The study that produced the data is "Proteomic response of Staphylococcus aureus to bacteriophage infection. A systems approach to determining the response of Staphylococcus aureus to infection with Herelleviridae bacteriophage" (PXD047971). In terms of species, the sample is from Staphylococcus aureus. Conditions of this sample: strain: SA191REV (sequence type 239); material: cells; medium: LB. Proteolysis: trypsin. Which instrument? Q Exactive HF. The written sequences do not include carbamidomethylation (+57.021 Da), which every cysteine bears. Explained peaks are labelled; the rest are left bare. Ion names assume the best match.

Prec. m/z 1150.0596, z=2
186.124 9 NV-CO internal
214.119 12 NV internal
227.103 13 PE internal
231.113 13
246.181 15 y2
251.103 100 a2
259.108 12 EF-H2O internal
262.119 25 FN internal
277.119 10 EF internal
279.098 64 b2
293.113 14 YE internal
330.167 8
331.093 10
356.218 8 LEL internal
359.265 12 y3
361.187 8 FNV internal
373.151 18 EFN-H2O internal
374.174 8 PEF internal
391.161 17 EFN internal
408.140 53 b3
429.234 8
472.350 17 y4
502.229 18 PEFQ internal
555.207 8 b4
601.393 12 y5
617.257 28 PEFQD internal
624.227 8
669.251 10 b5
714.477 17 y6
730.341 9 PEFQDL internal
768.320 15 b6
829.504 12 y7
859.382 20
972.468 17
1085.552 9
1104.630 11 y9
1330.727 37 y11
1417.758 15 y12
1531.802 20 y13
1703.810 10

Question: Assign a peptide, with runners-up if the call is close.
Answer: DYEFNVNSPEFQDLELLVK, 0.99